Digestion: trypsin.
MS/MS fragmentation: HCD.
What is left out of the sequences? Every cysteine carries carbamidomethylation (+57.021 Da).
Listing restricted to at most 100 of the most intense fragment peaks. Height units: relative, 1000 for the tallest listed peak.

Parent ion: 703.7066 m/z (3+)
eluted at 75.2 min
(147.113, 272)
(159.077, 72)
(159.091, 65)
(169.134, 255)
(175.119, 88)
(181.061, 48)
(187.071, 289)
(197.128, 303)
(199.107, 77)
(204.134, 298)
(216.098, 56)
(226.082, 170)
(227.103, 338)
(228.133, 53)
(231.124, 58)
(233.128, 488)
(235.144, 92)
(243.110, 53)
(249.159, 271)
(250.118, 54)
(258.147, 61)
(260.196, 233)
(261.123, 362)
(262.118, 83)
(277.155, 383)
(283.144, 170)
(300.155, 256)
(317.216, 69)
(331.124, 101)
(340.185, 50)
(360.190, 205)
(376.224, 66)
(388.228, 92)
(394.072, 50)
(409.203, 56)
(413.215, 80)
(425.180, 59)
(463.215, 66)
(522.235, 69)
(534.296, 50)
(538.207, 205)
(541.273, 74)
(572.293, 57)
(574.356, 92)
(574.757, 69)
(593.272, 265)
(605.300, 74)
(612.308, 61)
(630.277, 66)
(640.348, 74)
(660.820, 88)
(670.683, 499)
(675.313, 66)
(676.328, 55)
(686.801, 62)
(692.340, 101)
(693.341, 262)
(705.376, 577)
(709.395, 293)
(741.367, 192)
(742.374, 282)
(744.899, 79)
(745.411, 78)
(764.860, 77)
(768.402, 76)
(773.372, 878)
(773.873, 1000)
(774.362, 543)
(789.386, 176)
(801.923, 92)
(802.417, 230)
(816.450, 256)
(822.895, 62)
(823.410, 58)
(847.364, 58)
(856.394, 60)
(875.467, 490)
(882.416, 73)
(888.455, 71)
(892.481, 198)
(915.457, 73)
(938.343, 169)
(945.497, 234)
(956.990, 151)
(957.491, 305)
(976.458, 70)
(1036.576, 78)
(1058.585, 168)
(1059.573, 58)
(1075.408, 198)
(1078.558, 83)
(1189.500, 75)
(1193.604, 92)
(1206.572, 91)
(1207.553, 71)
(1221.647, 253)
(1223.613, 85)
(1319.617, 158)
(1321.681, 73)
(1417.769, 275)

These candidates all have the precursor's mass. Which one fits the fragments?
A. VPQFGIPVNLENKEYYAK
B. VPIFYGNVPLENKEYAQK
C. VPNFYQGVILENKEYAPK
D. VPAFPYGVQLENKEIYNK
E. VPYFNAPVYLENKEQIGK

E fits best. For the b and y ions, the match counts are 4 for A, 3 for B, 4 for C, 3 for D and 19 for E.

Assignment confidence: near certain, 99%
Identified fragments: 147.113 (y1), 204.134 (y2), 317.216 (y3), 816.450 (y7), 945.497 (y8), 1058.585 (y9), 1221.647 (y10), 1417.769 (y12), 709.395 (y12^2+), 744.899 (y13^2+), 801.923 (y14^2+), 875.467 (y15^2+), 956.990 (y16^2+), 670.683 (y17^3+), 197.128 (b2), 360.190 (b3), 692.340 (b6), 789.386 (b7), 888.455 (b8), 768.402 (b13^2+), 675.313 (b6-NH3), 169.134 (a2), 376.224 (VYL internal), 425.180 (YFN internal), 522.235 (PYFN internal), 593.272 (PYFNA internal), 957.491 (y16^2+ M+1)